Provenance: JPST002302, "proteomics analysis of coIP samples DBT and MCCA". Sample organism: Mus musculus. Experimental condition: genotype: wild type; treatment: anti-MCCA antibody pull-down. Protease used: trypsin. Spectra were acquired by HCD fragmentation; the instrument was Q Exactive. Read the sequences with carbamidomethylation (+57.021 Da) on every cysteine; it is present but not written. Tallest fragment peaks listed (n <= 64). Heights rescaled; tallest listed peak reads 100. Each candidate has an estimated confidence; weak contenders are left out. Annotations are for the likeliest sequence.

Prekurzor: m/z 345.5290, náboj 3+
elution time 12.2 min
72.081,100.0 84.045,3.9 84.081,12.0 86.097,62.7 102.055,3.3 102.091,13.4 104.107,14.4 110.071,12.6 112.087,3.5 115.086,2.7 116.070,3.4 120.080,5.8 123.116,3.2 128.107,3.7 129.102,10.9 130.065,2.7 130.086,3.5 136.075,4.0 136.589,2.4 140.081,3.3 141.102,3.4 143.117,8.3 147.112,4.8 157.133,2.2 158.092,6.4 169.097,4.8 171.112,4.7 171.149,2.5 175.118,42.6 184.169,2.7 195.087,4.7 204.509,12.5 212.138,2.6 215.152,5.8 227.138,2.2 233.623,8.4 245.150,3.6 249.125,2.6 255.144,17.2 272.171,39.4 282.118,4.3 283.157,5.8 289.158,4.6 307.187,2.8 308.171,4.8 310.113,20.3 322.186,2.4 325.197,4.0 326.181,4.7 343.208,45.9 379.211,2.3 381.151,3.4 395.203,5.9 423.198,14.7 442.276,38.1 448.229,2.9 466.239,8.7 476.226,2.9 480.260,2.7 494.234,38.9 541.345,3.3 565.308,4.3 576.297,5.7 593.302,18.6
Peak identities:
72.08  imm V
112.09  imm R-NH3
120.08  b2-NH3++
158.09  y1-NH3
175.12  y1
325.20  b3-H2O
326.18  b3-NH3
343.21  b3
379.21  y3
442.28  b4
476.23  y4-H2O
494.23  y4
541.35  b5
593.30  y5
Peptide candidates: {"RVSVVDFGR": 0.45, "RVSVDVFGR": 0.05}
The order of two neighbouring residues is in doubt.